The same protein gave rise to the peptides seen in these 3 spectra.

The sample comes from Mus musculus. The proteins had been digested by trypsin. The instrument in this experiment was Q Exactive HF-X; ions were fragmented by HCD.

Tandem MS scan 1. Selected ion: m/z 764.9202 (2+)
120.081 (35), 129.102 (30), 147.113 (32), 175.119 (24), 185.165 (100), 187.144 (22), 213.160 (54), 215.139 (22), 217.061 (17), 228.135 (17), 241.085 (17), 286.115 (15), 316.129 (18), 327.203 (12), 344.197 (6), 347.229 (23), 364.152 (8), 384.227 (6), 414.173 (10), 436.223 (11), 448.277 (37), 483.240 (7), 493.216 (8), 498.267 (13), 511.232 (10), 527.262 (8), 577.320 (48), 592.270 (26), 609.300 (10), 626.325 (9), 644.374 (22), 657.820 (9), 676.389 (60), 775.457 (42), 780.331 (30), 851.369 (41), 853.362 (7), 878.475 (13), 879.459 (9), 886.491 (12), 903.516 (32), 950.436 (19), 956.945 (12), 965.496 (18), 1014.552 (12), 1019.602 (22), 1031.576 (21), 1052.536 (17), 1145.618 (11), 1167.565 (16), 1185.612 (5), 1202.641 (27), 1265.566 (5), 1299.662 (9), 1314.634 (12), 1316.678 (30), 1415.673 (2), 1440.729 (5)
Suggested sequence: VLNGNQQVVETSLK (confidence 99%)
Assigned peaks:
mz,ion
129.102,y1-H2O
147.113,y1
185.165,a2
213.160,b2
228.135,int(LN)
286.115,int(NGN)
327.203,b3
347.229,y3
384.227,b4
414.173,int(NGNQ)
448.277,y4
498.267,b5
577.320,y5
609.300,b6-NH3
626.325,b6
676.389,y6
775.457,y7
886.491,y8-NH3
903.516,y8
1014.552,y9-NH3
1031.576,y9
1145.618,y10
1185.612,y11-NH3
1202.641,y11
1299.662,y12-NH3
1316.678,y12
Probable co-eluting peptide: LTFDSSFSPNTGKK/2 at m/z 764.89, with b2 215.139, y6 644.374, y8 878.475, y10 1052.536, y11 1167.565, y12 1314.634, y13 1415.673

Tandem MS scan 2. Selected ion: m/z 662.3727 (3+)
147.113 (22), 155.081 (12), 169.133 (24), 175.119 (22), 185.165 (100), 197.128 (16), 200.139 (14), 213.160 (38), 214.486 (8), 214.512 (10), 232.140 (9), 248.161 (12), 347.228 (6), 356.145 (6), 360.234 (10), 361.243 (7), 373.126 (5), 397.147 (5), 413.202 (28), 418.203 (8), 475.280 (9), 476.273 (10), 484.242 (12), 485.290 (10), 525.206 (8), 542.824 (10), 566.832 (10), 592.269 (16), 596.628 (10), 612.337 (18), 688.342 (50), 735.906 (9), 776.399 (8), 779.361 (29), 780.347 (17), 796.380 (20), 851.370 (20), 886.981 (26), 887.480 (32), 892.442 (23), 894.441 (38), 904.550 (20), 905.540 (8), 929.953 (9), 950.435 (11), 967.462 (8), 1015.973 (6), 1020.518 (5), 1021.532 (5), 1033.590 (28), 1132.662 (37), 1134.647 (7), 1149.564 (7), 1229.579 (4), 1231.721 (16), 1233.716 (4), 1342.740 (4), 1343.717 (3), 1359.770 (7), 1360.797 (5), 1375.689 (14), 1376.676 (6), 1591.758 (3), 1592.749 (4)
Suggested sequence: VLNGNQQVVETSLKQTVK (confidence 99%)
Assigned peaks:
mz,ion
147.113,y1
185.165,a2
213.160,b2
347.228,y3
475.280,y4
566.832,y10++
735.906,y13-NH3++
886.981,y16++
887.480,y16++ iso1
904.550,y8
1033.590,y9
1132.662,y10
1231.721,y11
1342.740,y12-NH3
1359.770,y12
Probable co-eluting peptide: KAPVTDPEEKLGMDDLTK/3 at m/z 663.01, with b2 200.139, y2 248.161, y3 361.243, y4 476.273, b6 612.337, y7 779.361, y8 892.442, y14 1591.758

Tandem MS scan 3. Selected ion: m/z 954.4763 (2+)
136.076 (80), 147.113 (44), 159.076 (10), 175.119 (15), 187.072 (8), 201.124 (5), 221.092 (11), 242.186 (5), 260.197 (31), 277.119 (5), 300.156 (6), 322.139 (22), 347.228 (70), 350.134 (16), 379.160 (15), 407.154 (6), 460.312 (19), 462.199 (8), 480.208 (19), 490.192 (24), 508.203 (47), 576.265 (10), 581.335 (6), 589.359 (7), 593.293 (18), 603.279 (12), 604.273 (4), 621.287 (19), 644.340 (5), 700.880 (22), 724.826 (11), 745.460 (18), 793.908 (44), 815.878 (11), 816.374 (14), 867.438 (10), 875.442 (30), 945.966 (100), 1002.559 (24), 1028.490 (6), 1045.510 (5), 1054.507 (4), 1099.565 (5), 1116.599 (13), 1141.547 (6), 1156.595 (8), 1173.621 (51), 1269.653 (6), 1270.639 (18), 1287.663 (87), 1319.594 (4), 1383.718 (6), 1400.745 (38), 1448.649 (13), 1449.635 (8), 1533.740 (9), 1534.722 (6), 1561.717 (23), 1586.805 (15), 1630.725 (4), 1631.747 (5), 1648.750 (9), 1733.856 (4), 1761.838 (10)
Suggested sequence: TGYGEINGNAGEREISLK (confidence 99%)
Assigned peaks:
mz,ion
136.076,Y immonium
147.113,y1
159.076,b2
187.072,int(GE)
201.124,int(IS)
221.092,int(GY)
242.186,y2-H2O
260.197,y2
300.156,int(GEI)
322.139,b3
347.228,y3
350.134,int(YGE)
379.160,b4
407.154,int(GYGE)
460.312,y4
480.208,a5
490.192,b5-H2O
508.203,b5
589.359,y5
593.293,a6
603.279,b6-H2O
621.287,b6
644.340,y12++
700.880,y13++
724.826,b14++
745.460,y6
793.908,y15++
815.878,b16-H2O++
816.374,b16-NH3++
875.442,y16++
945.966,prec-NH3++
1002.559,y9
1099.565,y10-NH3
1116.599,y10
1156.595,y11-NH3
1173.621,y11
1269.653,y12-H2O
1270.639,y12-NH3
1287.663,y12
1319.594,b13
1383.718,y13-NH3
1400.745,y13
1448.649,b14
1561.717,b15
1586.805,y15
1648.750,b16
1761.838,b17

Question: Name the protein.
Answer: FMR1-interacting protein NUFIP2 (Nufip2, Q5F2E7).

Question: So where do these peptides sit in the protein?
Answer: TGYGEINGNAGEREISLK (93-110), VLNGNQQVVETSLK (124-137), VLNGNQQVVETSLKQTVK (124-141).

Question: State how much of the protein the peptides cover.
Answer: They cover 36 of 692 residues (5%).